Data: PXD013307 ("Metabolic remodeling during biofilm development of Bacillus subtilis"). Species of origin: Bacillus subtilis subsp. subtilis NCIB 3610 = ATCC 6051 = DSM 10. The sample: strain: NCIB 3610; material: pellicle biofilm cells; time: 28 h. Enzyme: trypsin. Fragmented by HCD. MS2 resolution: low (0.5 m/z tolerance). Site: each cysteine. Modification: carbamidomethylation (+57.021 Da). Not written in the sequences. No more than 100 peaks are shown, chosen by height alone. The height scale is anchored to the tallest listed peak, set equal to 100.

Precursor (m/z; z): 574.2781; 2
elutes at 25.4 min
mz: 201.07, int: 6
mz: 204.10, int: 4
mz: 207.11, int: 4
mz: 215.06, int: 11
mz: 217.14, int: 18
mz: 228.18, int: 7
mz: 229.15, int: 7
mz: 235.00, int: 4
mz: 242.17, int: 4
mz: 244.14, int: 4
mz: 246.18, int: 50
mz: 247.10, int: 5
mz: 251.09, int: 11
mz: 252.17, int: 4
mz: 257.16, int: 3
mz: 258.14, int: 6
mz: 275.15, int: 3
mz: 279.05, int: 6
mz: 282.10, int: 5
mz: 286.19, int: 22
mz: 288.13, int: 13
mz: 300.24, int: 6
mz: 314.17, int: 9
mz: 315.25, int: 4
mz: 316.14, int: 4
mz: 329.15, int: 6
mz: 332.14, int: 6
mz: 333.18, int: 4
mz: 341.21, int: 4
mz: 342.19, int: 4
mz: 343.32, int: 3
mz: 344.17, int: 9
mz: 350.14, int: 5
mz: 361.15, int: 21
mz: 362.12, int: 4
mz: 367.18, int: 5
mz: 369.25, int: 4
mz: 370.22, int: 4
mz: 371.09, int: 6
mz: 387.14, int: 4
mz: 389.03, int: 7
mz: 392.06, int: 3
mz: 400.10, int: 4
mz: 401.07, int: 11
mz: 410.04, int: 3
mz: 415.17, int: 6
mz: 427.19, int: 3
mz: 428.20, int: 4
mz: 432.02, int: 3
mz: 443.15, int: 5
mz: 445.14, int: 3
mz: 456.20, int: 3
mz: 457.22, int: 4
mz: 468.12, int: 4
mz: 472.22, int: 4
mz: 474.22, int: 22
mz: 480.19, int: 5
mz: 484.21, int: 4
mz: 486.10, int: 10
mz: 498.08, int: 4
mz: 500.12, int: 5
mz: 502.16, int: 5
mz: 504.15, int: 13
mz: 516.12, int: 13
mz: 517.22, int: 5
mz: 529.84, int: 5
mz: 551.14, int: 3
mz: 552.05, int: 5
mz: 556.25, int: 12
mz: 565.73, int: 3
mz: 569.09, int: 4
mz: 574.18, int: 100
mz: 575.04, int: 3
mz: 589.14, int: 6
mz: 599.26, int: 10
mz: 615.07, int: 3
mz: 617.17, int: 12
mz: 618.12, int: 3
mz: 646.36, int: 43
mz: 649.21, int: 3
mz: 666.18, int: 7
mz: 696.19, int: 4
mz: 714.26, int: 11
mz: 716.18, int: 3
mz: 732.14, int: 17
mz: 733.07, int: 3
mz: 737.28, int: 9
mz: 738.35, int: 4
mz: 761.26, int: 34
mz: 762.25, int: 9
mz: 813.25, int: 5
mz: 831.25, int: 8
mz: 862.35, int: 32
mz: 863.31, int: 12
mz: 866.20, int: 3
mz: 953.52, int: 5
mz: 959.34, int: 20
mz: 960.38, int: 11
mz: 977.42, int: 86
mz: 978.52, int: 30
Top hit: AVDTDGDLDVK
Assignment confidence: 0.99
Mods: none; Elemental formula: C47H78N12O21; Error: +1.0 ppm; Matched intensity: 41%; Backbone bonds with an ion: 7 of 10; Species: Bacillus subtilis
Peaks accounted for:
| m/z | ion |
|---|---|
| 228.18 | y(2)-H2O |
| 246.18 | y(2) |
| 258.14 | a(3) |
| 286.19 | b(3) |
| 344.17 | y(3)-NH3 |
| 361.15 | y(3) |
| 362.12 | y(3) isotope |
| 387.14 | b(4) |
| 456.20 | y(4)-H2O |
| 457.22 | y(4)-NH3 |
| 474.22 | y(4) |
| 484.21 | b(5)-H2O |
| 502.16 | b(5) |
| 646.36 | y(6) |
| 761.26 | y(7) |
| 762.25 | y(7) isotope |
| 862.35 | y(8) |
| 863.31 | y(8) isotope |
| 977.42 | y(9) |
| 978.52 | y(9) isotope |